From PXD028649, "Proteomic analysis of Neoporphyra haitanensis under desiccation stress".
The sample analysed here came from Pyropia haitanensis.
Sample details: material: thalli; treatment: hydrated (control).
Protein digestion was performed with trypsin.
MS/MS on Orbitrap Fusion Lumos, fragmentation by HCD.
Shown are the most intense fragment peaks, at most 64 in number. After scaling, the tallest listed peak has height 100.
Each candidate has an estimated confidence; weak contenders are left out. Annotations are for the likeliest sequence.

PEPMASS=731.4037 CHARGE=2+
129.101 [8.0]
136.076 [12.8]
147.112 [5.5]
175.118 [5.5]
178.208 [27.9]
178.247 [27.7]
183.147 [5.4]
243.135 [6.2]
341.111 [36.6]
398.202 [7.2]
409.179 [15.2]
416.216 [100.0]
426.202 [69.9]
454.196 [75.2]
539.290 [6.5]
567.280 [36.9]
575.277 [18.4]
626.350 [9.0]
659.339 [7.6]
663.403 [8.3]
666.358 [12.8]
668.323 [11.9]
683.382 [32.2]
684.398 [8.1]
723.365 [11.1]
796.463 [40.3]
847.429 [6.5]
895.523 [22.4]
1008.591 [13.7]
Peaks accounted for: 416.216 (y4), 454.196 (b4), 426.202 (a4), 796.463 (y8), 567.280 (b5), 341.111 (b3), 683.382 (y7), 895.523 (y9), 1008.591 (y10), 666.358 (b6), 626.350 (y6), 398.202 (y4-H2O), 147.112 (y1)
Peptide candidates:
- (pyro)-QDNILVIGPIPGDK (99%)
Mods: cyclisation to pyroglutamate on the N-terminus; Elemental formula: C66H108N16O21; Calculated monoisotopic mass: 1460.7875 Da; Mass error: +3.7 ppm; Cleavages seen: 8 of 13; Source protein: Cytochrome f (petA, M9PQX6); Residues the ladder does not order: Q1-N3, P9-I10, P11-D13